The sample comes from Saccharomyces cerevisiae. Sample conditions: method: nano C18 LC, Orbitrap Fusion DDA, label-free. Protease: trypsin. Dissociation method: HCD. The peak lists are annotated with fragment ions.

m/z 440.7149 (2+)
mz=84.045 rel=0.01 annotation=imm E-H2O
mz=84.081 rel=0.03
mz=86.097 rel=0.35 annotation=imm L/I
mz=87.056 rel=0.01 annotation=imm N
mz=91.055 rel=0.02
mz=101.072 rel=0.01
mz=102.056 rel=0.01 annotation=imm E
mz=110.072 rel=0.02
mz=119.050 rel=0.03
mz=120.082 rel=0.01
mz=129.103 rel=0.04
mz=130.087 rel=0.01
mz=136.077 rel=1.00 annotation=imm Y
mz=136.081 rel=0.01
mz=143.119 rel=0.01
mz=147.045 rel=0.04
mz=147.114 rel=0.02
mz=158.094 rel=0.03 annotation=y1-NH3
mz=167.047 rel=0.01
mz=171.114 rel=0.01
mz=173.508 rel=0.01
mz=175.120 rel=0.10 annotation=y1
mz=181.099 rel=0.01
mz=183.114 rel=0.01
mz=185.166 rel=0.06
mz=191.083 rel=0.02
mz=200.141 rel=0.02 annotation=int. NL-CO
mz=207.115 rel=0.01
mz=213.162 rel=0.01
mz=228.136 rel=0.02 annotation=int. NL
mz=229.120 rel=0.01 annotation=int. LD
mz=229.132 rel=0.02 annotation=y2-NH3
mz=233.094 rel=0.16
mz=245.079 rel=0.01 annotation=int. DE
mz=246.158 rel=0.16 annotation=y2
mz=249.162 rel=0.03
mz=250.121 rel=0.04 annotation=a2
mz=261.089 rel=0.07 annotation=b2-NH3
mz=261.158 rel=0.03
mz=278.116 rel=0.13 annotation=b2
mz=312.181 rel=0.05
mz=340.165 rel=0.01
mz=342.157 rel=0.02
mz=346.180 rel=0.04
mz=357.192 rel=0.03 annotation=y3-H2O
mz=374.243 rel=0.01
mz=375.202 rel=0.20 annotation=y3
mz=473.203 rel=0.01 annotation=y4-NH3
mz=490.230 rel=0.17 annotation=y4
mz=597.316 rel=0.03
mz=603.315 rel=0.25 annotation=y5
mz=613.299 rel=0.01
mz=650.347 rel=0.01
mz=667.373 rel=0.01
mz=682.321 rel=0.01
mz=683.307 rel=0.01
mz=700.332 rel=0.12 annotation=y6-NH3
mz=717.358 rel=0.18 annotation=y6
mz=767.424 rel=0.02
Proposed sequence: YNLDEAR
Reliability: near certain, 99%
Monoisotopic mass: 879.4086 Da
Mass error: +7.5 ppm
Matched intensity: 77%
Backbone bonds with an ion: 6 of 6
Protein: Eukaryotic translation initiation factor 1A (TIF11, P38912)
Location: 95-101
Organism: Saccharomyces cerevisiae
Measured neutral mass: 879.415 Da
Order not shown by the fragments: none